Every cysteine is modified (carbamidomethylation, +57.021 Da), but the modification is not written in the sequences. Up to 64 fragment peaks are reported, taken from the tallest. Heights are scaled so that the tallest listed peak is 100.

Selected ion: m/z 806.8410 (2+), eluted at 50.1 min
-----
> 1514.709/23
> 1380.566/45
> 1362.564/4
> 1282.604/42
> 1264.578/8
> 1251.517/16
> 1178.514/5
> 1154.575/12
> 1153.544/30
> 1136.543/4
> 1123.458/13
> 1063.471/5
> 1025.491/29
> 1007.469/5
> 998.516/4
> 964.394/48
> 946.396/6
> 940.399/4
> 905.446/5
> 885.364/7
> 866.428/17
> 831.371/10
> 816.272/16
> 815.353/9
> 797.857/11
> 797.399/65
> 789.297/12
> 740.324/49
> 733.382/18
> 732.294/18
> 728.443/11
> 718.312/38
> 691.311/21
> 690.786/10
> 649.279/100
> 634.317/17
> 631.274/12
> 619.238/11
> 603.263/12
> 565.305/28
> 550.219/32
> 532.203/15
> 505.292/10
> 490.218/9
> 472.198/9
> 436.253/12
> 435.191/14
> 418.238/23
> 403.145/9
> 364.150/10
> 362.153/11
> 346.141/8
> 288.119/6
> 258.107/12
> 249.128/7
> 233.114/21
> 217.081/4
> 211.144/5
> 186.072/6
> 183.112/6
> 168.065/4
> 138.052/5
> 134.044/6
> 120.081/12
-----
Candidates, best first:
1) FTDADVS[Phospho]PPLQEVD (0.99)
PTMs: phosphorylation on S7
Formula: C67H102N15O29P
Theoretical neutral mass: 1611.6705 Da
Mass error: -1.9 ppm
Share of listed intensity explained: 66%
Measured neutral mass: 1611.667 Da
Identified fragments: 120.081: immonium F; 134.044: y1; 211.144: internal PL; 217.081: internal TD; 233.114: y2; 249.128: b2; 258.107: internal QE; 288.119: internal TDA; 346.141: b3-H2O; 362.153: y3; 364.150: b3; 403.145: internal TDAD; 435.191: b4; 436.253: internal PPLQ; 472.198: y4-H2O; 490.218: y4; 532.203: b5-H2O; 550.219: b5; 631.274: b6-H2O; 649.279: b6; 718.312: b7-H3PO4; 797.399: y7; 815.353: b8-H3PO4; 816.272: b7; 866.428: y8-H3PO4; 946.396: y8-H2O; 964.394: y8; 1025.491: b10-H3PO4; 1063.471: y9; 1123.458: b10; 1153.544: b11-H3PO4; 1178.514: y10; 1251.517: b11; 1282.604: b12-H3PO4; 1362.564: b12-H2O; 1380.566: b12

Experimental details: Conditions of this sample: organism: Physcomitrella patens. Cleaved with trypsin. The instrument in this experiment was TripleTOF 5600.